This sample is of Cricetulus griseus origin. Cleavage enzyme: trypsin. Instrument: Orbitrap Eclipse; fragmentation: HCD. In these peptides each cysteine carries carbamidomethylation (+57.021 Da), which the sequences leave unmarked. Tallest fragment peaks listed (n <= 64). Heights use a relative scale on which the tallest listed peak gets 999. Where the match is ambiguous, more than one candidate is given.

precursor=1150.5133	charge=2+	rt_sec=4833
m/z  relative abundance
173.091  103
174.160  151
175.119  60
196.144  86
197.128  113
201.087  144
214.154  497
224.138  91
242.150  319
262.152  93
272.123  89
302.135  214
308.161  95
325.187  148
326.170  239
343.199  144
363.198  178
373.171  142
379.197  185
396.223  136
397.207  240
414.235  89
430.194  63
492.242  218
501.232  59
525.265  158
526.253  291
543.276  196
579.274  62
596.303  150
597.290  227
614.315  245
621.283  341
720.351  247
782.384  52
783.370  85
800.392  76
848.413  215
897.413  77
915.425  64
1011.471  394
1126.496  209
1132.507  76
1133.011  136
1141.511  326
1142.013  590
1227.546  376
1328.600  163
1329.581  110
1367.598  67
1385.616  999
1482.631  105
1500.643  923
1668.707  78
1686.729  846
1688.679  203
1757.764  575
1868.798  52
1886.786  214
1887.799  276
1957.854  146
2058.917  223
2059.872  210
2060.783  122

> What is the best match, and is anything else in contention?
QITAEAWDGTTDYQVEETSR
Confidence in the match: 99%

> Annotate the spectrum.
- y12, 1385.616
- y13, 1500.643
- y14, 1686.729
- precursor-NH3++, 1142.013
- y15, 1757.764
- a2, 214.154
- y8, 1011.471
- y10, 1227.546
- y5, 621.283
- precursor-H2O++, 1141.511
- b2, 242.150
- b5-NH3, 526.253
- y16 isotope, 1887.799
- y6, 720.351
- b6, 614.315
- b4-NH3, 397.207
- b3-NH3, 326.170
- b6-NH3, 597.290
- y4, 492.242
- y7, 848.413
- int. TAE, 302.135
- y16, 1886.786
- y9, 1126.496
- b5, 543.276
- y3, 363.198
- y11, 1328.600
- b5-H2O, 525.265
- b6-H2O, 596.303
- b3-H2O, 325.187
- y17, 1957.854
- int. AE, 201.087
- b3, 343.199
- int. TAEA, 373.171
- b4-H2O, 396.223
- y13-H2O, 1482.631
- int. TA, 173.091
- y2, 262.152
- b2-H2O, 224.138
- int. AEA, 272.123
- b4, 414.235
- b7-NH3, 783.370
- y14-H2O, 1668.707
- b8-H2O, 897.413
- b7, 800.392
- y12-H2O, 1367.598
- b8, 915.425
- y1, 175.119
- b7-H2O, 782.384
- y16-H2O, 1868.798